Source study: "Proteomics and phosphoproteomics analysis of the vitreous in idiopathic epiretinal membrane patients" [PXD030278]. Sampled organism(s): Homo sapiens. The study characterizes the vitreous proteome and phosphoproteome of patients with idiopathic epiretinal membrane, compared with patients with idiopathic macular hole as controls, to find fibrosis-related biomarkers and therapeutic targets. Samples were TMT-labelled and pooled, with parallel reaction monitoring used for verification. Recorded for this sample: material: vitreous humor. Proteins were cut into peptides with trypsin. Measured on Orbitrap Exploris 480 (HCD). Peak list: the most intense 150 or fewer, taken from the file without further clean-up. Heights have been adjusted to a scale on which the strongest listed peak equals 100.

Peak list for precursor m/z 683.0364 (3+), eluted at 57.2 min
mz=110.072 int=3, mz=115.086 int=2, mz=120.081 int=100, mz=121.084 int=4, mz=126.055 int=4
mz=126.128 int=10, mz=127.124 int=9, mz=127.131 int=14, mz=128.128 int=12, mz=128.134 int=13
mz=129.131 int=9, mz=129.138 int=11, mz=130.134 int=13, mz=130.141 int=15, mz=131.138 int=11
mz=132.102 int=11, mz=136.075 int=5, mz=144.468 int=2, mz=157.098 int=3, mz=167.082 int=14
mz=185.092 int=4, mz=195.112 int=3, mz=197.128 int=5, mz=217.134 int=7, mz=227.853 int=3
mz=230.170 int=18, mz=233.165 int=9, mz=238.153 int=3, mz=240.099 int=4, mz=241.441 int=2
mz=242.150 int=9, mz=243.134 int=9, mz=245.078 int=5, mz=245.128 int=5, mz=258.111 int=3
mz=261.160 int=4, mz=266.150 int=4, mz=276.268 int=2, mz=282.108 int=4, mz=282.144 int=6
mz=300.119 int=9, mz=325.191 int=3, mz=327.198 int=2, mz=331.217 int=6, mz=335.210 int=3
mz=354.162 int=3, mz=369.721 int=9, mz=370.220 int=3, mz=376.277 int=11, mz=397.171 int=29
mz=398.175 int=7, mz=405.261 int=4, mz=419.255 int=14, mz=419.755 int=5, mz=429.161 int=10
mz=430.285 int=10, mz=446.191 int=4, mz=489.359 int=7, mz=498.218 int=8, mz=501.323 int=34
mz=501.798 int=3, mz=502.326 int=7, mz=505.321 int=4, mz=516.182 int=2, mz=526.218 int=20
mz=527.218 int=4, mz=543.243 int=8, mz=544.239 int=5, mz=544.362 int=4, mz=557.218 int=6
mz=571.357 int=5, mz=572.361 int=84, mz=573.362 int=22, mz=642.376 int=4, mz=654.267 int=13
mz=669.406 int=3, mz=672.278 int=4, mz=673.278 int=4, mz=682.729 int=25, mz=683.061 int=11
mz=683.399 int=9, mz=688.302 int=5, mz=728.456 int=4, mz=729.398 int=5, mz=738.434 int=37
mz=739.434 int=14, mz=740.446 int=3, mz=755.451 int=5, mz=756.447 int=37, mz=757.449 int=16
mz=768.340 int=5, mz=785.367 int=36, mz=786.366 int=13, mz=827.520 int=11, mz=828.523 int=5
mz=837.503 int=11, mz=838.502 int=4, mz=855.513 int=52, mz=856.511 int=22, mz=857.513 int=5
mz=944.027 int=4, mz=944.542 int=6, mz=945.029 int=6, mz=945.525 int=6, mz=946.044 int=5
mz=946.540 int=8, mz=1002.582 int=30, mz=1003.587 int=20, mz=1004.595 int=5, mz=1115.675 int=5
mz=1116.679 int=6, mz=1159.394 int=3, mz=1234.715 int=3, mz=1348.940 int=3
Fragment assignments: 132.102: y1 +L, 785.367: y7, 331.217: b1 +[TMT6plex]-T, 430.285: b2 +V, 501.323: b3 +A, 572.361: b4 +A, 669.406: b5 +P, 756.447: b6 +S, 855.513: b7 +V, 1002.582: b8 +F, 1115.675: b9 +I, 242.150: y2-H2O, 243.134: y2-NH3, 768.340: y7-NH3, 738.434: b6-H2O, 837.503: b7-H2O, 544.362: a4, 827.520: a7, 157.098: int(PS-CO), 167.082: int(PS-H2O), 185.092: int(PS), 195.112: int(PP), 217.134: int(FP-CO), 233.165: int(FI-CO), 240.099: int(EQ-H2O), 245.078: int(DE), 245.128: int(FP), 258.111: int(EQ), 261.160: int(FI), 282.108: int(PSD-H2O), 282.144: int(PPS), 300.119: int(PSD), 397.171: int(PPSD), 429.161: int(PSDE), 526.218: int(PPSDE), 557.218: int(PSDEQ), 654.267: int(PPSDEQ), 120.081: immonium F, 230.170: tag ion, 126.128: tag reporter, 127.124: tag reporter, 127.131: tag reporter, 128.128: tag reporter, 128.134: tag reporter, 129.131: tag reporter, 129.138: tag reporter, 130.134: tag reporter, 130.141: tag reporter, 131.138: tag reporter, 121.084: immonium F 13C, 398.175: int(PPSD) 13C, 502.326: b3 13C, 527.218: int(PPSDE) 13C, 573.362: b4 13C, 739.434: b6-H2O 13C, 757.449: b6 13C, 786.366: y7 13C, 828.523: a7 13C, 838.502: b7-H2O 13C, 856.511: b7 13C, 857.513: b7 13C2, 1003.587: b8 13C, 1004.595: b8 13C2, 1116.679: b9 13C
Top hit: [TMT6plex]-TVAAPSVFIFPPSDEQL (confident)
Elemental formula: C93[13C]4H148N19[15N]O28 | Explained intensity: 78% | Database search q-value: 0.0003 | Measured neutral mass: 2046.087 Da | Termini: one end was not made by the enzyme